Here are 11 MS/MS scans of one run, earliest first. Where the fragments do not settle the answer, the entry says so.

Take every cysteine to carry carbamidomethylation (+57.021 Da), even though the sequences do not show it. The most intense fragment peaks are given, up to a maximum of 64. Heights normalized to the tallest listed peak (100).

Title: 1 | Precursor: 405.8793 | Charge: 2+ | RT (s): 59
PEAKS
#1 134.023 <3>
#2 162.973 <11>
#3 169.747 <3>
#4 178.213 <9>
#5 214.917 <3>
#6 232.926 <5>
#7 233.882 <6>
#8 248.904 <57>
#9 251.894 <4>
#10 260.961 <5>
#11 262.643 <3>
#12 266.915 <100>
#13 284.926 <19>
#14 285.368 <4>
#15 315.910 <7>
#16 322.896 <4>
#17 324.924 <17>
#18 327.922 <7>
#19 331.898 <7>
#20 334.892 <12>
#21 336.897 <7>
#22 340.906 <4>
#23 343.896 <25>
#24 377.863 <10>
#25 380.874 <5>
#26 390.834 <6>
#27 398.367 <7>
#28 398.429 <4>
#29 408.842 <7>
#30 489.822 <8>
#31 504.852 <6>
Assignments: -
First choice: unknown

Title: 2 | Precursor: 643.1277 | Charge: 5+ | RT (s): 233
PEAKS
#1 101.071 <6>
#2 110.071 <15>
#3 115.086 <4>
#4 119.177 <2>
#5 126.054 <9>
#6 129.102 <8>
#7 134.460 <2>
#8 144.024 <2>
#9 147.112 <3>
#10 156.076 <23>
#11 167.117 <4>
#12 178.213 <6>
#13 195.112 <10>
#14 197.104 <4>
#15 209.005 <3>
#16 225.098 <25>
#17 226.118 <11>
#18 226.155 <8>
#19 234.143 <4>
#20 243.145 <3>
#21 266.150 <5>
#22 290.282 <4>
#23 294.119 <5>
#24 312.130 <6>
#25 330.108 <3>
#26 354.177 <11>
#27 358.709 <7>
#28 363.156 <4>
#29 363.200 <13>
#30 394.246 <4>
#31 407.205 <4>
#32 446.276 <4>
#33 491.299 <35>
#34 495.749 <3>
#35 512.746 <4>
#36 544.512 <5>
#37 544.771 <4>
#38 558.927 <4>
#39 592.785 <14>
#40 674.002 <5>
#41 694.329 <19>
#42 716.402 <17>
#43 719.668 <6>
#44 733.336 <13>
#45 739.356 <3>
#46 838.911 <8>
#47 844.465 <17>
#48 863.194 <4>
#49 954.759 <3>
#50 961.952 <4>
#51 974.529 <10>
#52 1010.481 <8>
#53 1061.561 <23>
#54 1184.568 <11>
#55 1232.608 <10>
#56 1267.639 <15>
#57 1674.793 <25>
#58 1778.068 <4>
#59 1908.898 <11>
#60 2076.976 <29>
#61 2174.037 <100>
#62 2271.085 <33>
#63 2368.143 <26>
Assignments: -
First choice: none found

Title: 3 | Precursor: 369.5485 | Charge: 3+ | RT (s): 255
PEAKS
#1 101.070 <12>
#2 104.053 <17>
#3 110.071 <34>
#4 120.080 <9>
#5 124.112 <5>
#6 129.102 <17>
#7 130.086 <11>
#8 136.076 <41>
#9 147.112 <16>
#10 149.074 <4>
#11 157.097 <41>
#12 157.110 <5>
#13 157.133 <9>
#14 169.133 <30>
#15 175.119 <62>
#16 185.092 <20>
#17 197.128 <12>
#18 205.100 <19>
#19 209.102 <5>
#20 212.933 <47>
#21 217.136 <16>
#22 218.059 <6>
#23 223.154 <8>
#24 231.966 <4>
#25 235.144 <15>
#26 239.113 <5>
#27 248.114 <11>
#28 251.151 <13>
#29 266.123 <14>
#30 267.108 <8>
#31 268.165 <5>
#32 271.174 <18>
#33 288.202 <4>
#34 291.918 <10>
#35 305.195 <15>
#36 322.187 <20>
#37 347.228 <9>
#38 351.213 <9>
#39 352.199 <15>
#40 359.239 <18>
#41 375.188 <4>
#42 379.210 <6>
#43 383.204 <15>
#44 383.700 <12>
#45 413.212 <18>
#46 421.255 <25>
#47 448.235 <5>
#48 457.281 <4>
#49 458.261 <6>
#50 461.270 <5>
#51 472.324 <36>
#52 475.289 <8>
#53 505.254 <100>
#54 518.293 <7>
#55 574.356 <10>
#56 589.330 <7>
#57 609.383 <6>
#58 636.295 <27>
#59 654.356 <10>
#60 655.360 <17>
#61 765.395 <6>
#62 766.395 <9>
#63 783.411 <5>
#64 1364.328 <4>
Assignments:
m/z 147.112: y1 +K
m/z 347.228: y3 +TV
m/z 461.270: y4 +N
m/z 518.293: y5 +G
m/z 589.330: y6 +A
m/z 251.151: b2 +LH
m/z 322.187: b3 +A
m/z 421.255: b4 +V
m/z 129.102: y1-H2O
m/z 130.086: y1-NH3
m/z 223.154: a2
m/z 110.071: H immonium
First choice: LHAVPAGNTVK
Conf.: 99%
Mods: none
Mass error: -0.7 ppm
Bonds covered: 8 of 10
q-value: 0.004

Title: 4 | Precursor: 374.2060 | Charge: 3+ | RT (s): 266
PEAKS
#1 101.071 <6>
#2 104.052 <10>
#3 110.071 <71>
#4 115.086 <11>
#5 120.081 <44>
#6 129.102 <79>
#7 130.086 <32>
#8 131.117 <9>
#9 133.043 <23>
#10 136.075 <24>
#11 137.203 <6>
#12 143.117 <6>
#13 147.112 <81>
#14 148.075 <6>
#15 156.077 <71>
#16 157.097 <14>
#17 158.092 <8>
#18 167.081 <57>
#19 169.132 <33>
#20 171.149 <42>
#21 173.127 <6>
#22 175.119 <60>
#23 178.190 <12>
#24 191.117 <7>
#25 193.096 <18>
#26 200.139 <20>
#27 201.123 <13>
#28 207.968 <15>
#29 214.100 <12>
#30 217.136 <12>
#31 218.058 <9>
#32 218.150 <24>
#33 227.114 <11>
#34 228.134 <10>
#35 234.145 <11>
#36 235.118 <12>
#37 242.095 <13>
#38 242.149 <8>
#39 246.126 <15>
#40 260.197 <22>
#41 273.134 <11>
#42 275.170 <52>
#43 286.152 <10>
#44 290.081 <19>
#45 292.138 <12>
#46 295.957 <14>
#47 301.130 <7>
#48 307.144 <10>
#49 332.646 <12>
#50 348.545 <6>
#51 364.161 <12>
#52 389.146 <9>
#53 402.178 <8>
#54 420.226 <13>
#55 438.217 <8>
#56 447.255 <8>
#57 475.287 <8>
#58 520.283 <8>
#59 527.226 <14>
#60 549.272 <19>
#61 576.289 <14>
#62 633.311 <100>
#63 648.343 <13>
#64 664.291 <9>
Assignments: -
First choice: unassigned

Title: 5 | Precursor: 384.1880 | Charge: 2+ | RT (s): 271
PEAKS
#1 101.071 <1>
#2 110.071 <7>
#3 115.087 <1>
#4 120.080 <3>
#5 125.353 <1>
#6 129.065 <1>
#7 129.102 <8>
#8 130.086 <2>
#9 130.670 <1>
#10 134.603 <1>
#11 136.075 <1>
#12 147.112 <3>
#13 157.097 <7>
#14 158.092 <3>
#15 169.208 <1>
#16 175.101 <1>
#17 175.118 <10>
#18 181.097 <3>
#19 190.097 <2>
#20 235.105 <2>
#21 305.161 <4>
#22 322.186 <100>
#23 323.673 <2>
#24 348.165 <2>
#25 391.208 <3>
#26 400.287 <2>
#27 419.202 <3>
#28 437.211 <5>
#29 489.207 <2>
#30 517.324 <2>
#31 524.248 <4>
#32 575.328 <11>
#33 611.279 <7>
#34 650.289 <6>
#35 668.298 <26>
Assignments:
m/z 175.118: y1 +R
m/z 611.279: y5
m/z 668.298: y6 +G
m/z 157.097: b2 +VG
m/z 158.092: y1-NH3
m/z 650.289: y6-H2O
m/z 129.102: a2
m/z 136.075: Y immonium
First choice: VGDTYGR
Conf.: 50%
Close rivals: none of these - 50%

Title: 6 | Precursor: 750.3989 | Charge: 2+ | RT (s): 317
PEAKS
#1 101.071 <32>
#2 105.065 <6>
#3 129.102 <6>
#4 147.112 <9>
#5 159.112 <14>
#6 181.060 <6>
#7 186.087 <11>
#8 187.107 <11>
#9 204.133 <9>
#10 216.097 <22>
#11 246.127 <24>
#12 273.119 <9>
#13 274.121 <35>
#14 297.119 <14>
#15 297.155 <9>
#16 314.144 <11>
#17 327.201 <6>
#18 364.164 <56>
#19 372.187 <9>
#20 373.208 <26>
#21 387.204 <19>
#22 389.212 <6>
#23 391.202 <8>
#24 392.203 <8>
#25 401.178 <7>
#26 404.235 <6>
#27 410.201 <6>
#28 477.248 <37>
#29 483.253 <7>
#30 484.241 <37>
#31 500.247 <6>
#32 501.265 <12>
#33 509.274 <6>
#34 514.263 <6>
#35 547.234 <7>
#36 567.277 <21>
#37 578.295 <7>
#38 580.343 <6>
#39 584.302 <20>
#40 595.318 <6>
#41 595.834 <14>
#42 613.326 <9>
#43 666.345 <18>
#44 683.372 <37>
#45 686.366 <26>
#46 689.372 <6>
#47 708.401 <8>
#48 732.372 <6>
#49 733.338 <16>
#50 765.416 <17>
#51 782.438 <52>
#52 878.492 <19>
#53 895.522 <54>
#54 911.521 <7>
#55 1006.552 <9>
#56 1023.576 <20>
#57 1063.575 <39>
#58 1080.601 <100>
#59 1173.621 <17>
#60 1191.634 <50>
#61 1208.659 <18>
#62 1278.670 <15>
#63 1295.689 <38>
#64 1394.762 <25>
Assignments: -
First choice: none found

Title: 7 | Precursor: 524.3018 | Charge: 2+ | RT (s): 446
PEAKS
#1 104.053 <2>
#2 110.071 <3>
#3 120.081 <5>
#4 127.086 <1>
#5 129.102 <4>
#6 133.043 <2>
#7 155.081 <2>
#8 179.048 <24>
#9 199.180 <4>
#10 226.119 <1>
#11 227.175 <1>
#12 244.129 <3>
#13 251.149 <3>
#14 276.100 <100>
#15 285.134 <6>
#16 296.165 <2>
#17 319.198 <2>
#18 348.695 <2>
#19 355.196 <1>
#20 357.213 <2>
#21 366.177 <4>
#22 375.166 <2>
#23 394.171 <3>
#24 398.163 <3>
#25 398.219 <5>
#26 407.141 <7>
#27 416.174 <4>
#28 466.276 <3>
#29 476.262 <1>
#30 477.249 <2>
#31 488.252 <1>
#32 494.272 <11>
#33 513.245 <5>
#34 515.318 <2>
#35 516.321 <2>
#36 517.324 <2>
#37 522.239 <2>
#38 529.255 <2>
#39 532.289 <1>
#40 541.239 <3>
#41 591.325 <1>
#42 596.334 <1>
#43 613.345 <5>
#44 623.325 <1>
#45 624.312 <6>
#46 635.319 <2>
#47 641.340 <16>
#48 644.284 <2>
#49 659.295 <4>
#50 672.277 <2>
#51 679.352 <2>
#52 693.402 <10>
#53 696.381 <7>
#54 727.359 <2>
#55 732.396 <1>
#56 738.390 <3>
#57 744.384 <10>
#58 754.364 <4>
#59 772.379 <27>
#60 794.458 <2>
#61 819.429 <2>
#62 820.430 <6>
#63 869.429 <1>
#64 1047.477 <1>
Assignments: -
First choice: not identified

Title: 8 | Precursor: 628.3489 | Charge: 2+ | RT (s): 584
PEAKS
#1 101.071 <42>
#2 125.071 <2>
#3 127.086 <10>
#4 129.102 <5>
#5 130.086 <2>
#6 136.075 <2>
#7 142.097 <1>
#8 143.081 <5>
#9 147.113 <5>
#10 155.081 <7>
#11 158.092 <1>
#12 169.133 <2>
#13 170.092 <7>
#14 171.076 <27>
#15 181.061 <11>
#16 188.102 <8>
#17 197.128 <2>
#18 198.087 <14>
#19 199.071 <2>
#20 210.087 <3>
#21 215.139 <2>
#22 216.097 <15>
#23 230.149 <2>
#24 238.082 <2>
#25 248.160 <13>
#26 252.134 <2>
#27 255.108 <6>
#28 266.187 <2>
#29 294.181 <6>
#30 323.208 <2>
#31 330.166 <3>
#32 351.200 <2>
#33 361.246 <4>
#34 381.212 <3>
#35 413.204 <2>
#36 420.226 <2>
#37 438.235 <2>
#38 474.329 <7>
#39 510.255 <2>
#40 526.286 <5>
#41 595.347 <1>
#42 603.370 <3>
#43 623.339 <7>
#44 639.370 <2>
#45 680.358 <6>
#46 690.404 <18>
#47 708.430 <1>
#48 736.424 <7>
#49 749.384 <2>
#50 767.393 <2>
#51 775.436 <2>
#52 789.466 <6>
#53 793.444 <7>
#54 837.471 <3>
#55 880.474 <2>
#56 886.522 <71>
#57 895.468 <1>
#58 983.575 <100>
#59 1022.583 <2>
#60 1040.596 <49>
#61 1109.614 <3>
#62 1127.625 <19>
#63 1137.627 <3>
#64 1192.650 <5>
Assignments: -
First choice: no reliable match

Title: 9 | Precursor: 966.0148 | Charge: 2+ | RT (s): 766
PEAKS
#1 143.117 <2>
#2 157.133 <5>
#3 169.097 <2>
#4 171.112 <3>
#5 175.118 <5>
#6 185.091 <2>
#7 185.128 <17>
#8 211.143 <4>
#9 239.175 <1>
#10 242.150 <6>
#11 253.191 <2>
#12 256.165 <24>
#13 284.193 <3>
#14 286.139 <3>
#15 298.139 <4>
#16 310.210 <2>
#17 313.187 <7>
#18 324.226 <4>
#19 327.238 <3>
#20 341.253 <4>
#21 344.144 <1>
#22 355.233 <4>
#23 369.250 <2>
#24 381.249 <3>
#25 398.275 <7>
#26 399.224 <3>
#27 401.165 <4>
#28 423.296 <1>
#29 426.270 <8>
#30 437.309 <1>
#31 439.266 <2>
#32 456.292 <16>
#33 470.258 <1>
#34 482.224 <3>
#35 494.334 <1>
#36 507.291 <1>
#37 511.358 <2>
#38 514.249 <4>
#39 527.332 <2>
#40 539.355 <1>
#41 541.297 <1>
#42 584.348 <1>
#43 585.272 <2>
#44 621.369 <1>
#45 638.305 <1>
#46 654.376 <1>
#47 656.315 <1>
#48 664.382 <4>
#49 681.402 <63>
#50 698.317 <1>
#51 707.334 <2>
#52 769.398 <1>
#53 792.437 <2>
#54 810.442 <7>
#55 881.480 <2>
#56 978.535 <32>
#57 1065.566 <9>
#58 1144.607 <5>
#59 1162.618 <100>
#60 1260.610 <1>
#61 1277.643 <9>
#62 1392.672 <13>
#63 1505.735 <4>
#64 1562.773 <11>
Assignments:
m/z 175.118: y1 +R
m/z 456.292: y4 +PAL
m/z 527.332: y5 +A
m/z 584.348: y6 +G
m/z 681.402: y7 +P
m/z 810.442: y8 +E
m/z 881.480: y9 +A
m/z 978.535: y10 +P
m/z 1065.566: y11 +S
m/z 1162.618: y12 +P
m/z 1277.643: y13 +D
m/z 1392.672: y14 +D
m/z 1562.773: y16 +GL
m/z 185.128: b2 +LA
m/z 256.165: b3 +A
m/z 369.250: b4 +L
m/z 426.270: b5 +G
m/z 539.355: b6 +L
m/z 654.376: b7 +D
m/z 439.266: y4-NH3
m/z 664.382: y7-NH3
m/z 792.437: y8-H2O
m/z 1144.607: y12-H2O
m/z 1260.610: y13-NH3
m/z 157.133: a2
m/z 341.253: a4
m/z 398.275: a5
m/z 511.358: a6
m/z 143.117: LG-CO internal
m/z 169.097: PA internal
m/z 171.112: LG internal
m/z 185.091: PS internal
m/z 242.150: ALG internal
m/z 286.139: GLD internal
m/z 298.139: PAE internal
m/z 313.187: AALG internal
m/z 344.144: LDD internal
m/z 355.233: ALGL internal
m/z 399.224: LGLD internal
m/z 401.165: GLDD internal
m/z 482.224: PSPAE internal
m/z 507.291: PGAPAL internal
First choice: LAALGLDDPSPAEPGAPALR
Conf.: 50%
Close rivals: LAALGLDDPSPAEPGAPAIR - 50%
The sequence fits with Ile and with Leu.

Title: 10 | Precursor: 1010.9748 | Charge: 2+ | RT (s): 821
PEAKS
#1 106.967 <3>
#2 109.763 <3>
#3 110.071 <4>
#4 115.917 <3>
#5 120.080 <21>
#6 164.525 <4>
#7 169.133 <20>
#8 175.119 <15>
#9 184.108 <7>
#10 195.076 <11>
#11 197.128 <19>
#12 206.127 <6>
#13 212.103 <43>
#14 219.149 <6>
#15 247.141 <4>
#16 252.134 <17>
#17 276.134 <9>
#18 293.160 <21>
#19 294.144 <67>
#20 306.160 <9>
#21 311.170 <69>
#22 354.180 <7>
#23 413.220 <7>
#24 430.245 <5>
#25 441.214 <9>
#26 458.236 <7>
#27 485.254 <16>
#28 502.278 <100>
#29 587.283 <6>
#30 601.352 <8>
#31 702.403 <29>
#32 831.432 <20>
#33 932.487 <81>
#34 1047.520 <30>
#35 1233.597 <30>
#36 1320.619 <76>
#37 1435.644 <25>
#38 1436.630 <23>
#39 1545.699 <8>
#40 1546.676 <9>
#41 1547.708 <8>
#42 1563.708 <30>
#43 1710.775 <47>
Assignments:
m/z 175.119: y1 +R
m/z 306.160: y2 +M
m/z 502.278: y4 +PV
m/z 601.352: y5 +V
m/z 702.403: y6 +T
m/z 831.432: y7 +E
m/z 932.487: y8 +T
m/z 1047.520: y9 +D
m/z 1233.597: y10 +W
m/z 1320.619: y11 +S
m/z 1435.644: y12 +D
m/z 1563.708: y13 +Q
m/z 1710.775: y14 +F
m/z 212.103: b2 +NP
m/z 311.170: b3 +V
m/z 458.236: b4 +F
m/z 485.254: y4-NH3
m/z 1545.699: y13-H2O
m/z 1546.676: y13-NH3
m/z 195.076: b2-NH3
m/z 293.160: b3-H2O
m/z 294.144: b3-NH3
m/z 441.214: b4-NH3
m/z 184.108: a2
m/z 430.245: a4
m/z 169.133: PV-CO internal
m/z 197.128: PV internal
m/z 219.149: VF-CO internal
m/z 247.141: VF internal
m/z 276.134: FQ internal
m/z 587.283: PVFQD internal
m/z 120.080: F immonium
First choice: NPVFQDSWDTETVPVMR
Conf.: 99%
Mods: none
Mass error: -0.5 ppm
Bonds covered: 14 of 16
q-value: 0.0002

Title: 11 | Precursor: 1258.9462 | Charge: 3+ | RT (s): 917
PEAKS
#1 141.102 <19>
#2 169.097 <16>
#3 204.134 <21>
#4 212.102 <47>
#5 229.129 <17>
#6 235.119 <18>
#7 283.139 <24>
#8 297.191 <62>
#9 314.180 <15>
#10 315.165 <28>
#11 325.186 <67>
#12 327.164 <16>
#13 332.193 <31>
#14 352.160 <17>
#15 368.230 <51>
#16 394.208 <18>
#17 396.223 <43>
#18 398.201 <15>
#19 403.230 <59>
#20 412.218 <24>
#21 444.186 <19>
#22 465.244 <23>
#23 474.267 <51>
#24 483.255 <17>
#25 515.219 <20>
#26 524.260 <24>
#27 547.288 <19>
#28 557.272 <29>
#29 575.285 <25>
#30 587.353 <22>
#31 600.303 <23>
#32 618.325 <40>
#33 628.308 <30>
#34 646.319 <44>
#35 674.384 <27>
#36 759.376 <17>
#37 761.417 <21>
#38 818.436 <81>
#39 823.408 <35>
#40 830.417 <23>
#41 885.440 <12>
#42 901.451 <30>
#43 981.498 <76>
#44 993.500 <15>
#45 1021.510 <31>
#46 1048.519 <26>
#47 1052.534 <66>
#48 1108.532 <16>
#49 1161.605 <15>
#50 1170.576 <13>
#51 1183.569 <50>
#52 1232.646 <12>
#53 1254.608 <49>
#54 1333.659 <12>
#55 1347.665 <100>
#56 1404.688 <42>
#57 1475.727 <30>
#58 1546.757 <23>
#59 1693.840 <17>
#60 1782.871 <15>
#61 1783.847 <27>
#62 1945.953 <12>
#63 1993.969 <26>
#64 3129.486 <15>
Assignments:
m/z 204.134: y2 +GK
m/z 332.193: y3 +Q
m/z 403.230: y4 +A
m/z 474.267: y5 +A
m/z 587.353: y6 +L
m/z 674.384: y7 +S
m/z 761.417: y8 +S
m/z 818.436: y9 +G
m/z 981.498: y10 +Y
m/z 1052.534: y11 +A
m/z 1183.569: y12 +M
m/z 1254.608: y13 +A
m/z 3129.486: y32
m/z 169.097: b2 +AP
m/z 283.139: b4 +GG
m/z 396.223: b5 +L
m/z 483.255: b6 +S
m/z 646.319: b7 +Y
m/z 885.440: b10 +PAA
m/z 1170.576: b13 +SPT
m/z 1404.688: b15 +PH
m/z 1475.727: b16 +A
m/z 1546.757: b17 +A
m/z 1693.840: b18 +F
m/z 314.180: y3-H2O
m/z 315.165: y3-NH3
m/z 465.244: b6-H2O
m/z 628.308: b7-H2O
m/z 141.102: a2
m/z 368.230: a5
m/z 618.325: a7
m/z 212.102: PGG internal
m/z 235.119: PH internal
m/z 325.186: PGGL internal
m/z 327.164: PAAS internal
m/z 398.201: PVSN internal
m/z 412.218: PGGLS internal
m/z 524.260: PHAAF internal
m/z 575.285: PGGLSY internal
First choice: APGGLSYPAASPTPHAAFLADPVSNMAMAYGSSLAAQGK
Conf.: 99%
Mods: none
Mass error: -0.4 ppm
Bonds covered: 23 of 38
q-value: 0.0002

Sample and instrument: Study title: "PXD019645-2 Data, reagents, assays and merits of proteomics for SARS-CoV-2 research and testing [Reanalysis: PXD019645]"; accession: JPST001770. The protein sample was treated with trypsin for digestion. The instrument in this experiment was Orbitrap Fusion Lumos.